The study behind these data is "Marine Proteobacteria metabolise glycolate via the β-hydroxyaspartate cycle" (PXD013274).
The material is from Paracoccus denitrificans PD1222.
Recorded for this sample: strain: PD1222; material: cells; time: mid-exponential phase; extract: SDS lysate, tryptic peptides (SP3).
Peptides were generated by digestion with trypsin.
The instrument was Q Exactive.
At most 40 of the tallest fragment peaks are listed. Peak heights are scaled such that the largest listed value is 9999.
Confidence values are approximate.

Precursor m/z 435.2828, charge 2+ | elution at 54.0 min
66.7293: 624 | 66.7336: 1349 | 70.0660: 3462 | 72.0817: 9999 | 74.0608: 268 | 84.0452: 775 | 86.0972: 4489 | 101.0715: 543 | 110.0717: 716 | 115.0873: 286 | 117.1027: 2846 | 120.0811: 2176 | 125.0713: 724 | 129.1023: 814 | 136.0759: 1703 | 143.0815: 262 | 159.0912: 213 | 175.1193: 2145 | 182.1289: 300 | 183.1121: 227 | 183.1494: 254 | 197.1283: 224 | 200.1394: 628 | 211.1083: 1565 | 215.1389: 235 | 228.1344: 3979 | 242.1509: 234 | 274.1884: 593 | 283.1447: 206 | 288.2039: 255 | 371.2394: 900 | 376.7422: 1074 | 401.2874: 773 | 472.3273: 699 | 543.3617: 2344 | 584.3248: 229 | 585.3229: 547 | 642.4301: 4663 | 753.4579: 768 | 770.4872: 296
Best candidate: VQVAAILR
Match confidence: high, 99%
Theoretical neutral mass: 868.5494 Da | Precursor mass error: +1.8 ppm | Backbone bonds with an ion: 7 of 7 | Order not shown by the fragments: none
Ion assignments: 72.0817 (immonium V), 84.0452 (immonium Q-NH3), 86.0972 (immonium L/I), 101.0715 (immonium Q), 115.0873 (int. AA-CO), 143.0815 (int. AA), 175.1193 (y1), 200.1394 (a2), 211.1083 (b2-NH3), 228.1344 (b2), 242.1509 (int. VAA), 288.2039 (y2), 401.2874 (y3), 472.3273 (y4), 543.3617 (y5), 642.4301 (y6), 753.4579 (y7-NH3), 770.4872 (y7)